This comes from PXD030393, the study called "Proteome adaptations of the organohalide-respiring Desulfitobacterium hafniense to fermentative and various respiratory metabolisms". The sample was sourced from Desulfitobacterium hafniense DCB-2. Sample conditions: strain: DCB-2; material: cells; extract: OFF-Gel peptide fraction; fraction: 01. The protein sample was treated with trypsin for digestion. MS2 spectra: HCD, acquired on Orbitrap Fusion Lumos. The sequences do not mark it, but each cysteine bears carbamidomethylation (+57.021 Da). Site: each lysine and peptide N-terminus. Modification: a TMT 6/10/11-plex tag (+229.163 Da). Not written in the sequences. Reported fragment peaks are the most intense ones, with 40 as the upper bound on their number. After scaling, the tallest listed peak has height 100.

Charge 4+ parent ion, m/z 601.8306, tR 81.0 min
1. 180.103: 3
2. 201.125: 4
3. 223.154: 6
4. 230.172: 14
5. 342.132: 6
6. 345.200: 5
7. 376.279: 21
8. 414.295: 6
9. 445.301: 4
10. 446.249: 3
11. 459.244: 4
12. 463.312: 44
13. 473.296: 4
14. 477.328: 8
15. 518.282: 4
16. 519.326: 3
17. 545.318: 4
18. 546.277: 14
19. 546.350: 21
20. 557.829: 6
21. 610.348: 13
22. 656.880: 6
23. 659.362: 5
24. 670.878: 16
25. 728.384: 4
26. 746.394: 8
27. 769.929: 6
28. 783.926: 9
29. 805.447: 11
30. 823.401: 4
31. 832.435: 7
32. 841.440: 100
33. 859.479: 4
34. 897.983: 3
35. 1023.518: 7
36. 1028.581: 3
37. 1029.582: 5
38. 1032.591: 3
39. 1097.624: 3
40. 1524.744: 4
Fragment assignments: 201.125 is internal SL, 223.154 is y2-18^2+, 230.172 is whole tag, 342.132 is internal PED, 345.200 is b1, 376.279 is y1, 445.301 is y2-18, 459.244 is b2, 463.312 is y2, 518.282 is a3, 546.277 is b3, 546.350 is y3-64, 557.829 is b8^2+, 610.348 is y3, 659.362 is b4, 670.878 is b10^2+, 728.384 is b5-18, 746.394 is b5, 783.926 is b12^2+, 832.435 is b13-18^2+, 841.440 is b13^2+, 859.479 is b6, 897.983 is b14^2+, 1097.624 is b8-17
Peptide: DNSLSIVRPEPEDIM(+15.99)SK
Estimated confidence: 0.99
Mass error: +8.8 ppm; Residues the ladder does not order: V7-R8, P9-E10, P11-E12